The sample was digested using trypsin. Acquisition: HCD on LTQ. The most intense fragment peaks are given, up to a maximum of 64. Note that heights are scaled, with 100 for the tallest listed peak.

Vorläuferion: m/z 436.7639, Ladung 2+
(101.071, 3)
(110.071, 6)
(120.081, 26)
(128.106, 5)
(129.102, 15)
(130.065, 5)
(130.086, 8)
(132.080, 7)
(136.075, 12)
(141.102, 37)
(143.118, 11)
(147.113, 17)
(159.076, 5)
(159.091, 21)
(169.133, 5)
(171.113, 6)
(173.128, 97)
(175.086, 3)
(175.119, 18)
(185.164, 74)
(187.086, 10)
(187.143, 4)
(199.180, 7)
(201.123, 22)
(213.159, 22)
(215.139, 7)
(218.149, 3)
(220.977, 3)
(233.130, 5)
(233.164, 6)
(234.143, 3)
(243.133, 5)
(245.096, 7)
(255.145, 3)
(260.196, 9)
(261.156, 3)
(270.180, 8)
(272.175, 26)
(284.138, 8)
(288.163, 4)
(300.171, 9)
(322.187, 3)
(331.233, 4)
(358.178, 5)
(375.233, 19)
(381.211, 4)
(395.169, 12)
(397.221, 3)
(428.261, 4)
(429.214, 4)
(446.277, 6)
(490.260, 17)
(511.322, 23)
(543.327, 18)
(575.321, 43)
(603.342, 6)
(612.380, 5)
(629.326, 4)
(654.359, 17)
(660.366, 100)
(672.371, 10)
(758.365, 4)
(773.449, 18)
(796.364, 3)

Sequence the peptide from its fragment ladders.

For the precursor at m/z 436.7639 in charge state 2+, the neutral mass is 871.513 Da.

y series from the C-terminal end, starting value H2O + H+ (19.018):
y1 175.119: +156.101 = R
y3 375.233: +200.114 = a gap that fits L/I + S, or T + V (order open)
y4 490.260: +115.027 = D
y5 603.342: +113.082 = L/I
y6 660.366: +57.024 = G
y7 773.449: +113.083 = L/I
End of the y ladder to MH+: 99.07 = V

Take a proton (1.007) as the start and read the b series from the N-terminus:
b2 213.159: +212.152 = a gap that fits L/I + V (order open)
b3 270.180: +57.021 = G

These singly charged ions give only part of the sequence: VLGLD<200.114>R. L stands for leucine or isoleucine, which have the same mass.

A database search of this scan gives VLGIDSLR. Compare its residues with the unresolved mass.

200.114 = SL (calculated 200.116)
Peptide mass: 871.513 Da (calculated).

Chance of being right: 0.99
Assignments: 175.119 = y1+, 185.164 = a2+, 213.159 = b2+, 270.180 = b3+, 375.233 = y3+, 490.260 = y4+, 603.342 = y5+, 660.366 = y6+, 773.449 = y7+